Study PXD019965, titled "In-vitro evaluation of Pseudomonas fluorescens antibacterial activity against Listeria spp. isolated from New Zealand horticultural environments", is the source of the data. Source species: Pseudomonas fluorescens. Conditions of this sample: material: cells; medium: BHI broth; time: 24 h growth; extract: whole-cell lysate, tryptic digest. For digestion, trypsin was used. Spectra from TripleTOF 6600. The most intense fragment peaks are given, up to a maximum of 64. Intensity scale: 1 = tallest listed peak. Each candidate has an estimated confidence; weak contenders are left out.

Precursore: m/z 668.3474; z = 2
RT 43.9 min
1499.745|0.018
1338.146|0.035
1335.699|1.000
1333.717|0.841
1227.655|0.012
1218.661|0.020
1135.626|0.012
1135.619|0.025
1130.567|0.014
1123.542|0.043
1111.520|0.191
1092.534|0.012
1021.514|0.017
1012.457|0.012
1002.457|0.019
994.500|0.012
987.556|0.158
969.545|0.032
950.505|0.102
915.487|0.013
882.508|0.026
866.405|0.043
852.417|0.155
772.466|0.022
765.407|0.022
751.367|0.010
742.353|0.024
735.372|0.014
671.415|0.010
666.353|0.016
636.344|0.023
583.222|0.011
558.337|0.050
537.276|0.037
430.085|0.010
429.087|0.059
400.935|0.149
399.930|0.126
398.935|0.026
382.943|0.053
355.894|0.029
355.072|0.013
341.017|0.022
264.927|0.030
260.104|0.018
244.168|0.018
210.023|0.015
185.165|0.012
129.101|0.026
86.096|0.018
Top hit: VIEKMEAYGAPK (0.90)
Mods: none | Error: -7.6 ppm | Share of listed intensity explained: 33% | Cleavages seen: 6 of 11 | Measured neutral mass: 1334.680 Da
Fragment assignments:
86.096,Imm-L/I
129.101,y1-H2O
185.165,a2
244.168,y2
735.372,y7
866.405,y8
994.500,y9
1021.514,b9
1092.534,b10
1123.542,y10
1335.699,p